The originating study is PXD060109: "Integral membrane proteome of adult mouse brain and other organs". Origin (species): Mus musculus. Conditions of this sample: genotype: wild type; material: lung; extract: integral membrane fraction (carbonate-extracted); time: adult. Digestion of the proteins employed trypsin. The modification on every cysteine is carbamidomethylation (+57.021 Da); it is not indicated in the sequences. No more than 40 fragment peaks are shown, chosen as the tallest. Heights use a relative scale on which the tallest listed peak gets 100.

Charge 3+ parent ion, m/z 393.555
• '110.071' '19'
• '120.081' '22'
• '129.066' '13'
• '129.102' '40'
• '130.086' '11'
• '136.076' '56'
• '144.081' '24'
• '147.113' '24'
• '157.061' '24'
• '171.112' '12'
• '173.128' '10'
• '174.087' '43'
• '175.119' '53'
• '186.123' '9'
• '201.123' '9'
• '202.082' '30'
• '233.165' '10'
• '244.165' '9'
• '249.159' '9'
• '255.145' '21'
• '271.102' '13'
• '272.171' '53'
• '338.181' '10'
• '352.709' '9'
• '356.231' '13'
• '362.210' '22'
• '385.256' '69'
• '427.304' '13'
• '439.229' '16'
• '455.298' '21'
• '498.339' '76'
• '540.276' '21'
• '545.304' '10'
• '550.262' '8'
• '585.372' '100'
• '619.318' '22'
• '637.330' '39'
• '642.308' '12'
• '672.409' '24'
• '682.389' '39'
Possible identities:
* KINVSPTTYR [0.99]
Mods: none | Formula: C52H87N15O16 | Monoisotopic mass: 1177.6455 Da | Share of listed intensity explained: 28% | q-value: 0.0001 | Species: Mus musculus | Measured neutral mass: 1177.643 Da
Ions assigned: 175.119 y1 +R | 338.181 y2 +Y | 439.229 y3 +T | 540.276 y4 +T | 637.330 y5 +P | 356.231 b3 +KIN | 455.298 b4 +V | 619.318 y5-H2O | 362.210 b7-NH3(2+) | 427.304 a4 | 136.076 immonium Y